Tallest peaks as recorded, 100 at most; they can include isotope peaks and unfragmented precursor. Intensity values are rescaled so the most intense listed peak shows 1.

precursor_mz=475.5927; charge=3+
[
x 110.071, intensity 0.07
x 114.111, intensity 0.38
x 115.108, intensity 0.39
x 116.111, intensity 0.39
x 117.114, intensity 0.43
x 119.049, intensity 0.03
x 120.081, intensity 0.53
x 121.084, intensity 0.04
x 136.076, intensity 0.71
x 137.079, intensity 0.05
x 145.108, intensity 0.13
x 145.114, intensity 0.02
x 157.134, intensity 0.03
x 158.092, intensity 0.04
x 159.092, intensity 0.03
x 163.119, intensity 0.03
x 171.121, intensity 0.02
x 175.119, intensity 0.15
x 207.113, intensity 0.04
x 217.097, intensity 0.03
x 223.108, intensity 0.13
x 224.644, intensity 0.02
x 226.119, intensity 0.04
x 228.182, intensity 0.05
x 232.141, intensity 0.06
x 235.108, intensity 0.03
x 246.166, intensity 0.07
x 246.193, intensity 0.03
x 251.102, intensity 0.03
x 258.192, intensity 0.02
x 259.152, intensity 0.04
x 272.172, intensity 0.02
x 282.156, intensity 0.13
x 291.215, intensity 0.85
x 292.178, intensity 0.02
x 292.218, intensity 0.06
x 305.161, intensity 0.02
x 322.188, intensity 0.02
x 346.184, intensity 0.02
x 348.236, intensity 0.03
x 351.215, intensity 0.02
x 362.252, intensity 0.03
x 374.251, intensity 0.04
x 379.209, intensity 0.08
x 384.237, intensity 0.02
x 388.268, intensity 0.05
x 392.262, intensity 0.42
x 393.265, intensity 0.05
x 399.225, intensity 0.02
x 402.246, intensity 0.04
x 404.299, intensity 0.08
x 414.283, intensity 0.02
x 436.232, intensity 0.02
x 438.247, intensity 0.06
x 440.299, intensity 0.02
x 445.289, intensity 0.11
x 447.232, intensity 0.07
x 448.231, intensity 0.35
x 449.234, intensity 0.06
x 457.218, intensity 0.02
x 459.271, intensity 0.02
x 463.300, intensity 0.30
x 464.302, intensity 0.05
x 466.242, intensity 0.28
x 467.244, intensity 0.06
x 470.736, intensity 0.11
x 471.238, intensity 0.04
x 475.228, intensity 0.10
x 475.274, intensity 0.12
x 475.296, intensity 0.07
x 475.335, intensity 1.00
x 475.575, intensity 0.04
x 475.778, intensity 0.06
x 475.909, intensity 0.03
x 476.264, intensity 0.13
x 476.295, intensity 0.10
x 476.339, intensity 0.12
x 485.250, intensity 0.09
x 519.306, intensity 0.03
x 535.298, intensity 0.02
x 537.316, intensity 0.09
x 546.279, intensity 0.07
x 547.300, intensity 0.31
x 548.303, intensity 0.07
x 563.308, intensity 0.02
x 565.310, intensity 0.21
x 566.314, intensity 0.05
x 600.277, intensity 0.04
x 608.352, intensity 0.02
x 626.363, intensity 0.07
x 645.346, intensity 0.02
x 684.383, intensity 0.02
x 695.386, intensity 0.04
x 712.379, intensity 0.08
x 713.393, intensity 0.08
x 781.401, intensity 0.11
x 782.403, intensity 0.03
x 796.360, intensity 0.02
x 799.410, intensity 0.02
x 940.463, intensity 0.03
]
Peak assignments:
114.111: reporter
115.108: reporter
116.111: reporter
117.114: reporter
120.081: immonium F
121.084: immonium F iso1
136.076: immonium Y
137.079: immonium Y iso1
145.108: intact tag
207.113: internal-FS-CO
217.097: internal-FS-H2O
223.108: internal-SY-CO
232.141: b1
235.108: internal-FS
251.102: internal-SY
291.215: y1
292.218: y1 iso1
351.215: a2
374.251: y2-H2O
379.209: b2
392.262: y2
393.265: y2 iso1
438.247: a3
445.289: y3-H2O
448.231: b3-H2O
449.234: b3-H2O iso1
463.300: y3
464.302: y3 iso1
466.242: b3
467.244: b3 iso1
537.316: a4
547.300: b4-H2O
548.303: b4-H2O iso1
565.310: b4
566.314: b4 iso1
608.352: y4-H2O
626.363: y4
684.383: a5
695.386: y5-H2O
712.379: b5
713.393: y5
781.401: b6-H2O
782.403: b6-H2O iso1
799.410: b6
Putative peptide: [iTRAQ4plex]-SFSVFSYATK[iTRAQ4plex]
Probability correct: 99%
PTMs: an iTRAQ 4-plex tag on the N-terminus and an iTRAQ 4-plex tag on K10
Elemental formula: C62[13C]6H101N13[15N]2O18
Calculated mass: 1423.7591 Da
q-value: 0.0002
Protein: C-reactive protein (Crp, P14847)
Taxon: Mus musculus

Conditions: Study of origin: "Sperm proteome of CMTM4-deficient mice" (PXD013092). Sampled organism(s): Mus musculus. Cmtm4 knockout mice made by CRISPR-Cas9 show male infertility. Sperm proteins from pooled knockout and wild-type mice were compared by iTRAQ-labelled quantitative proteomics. Sample conditions: material: sperm; itraq mix: Cmtm4 knockout and wild type. The proteins were cleaved with trypsin. Acquisition was done on Q Exactive.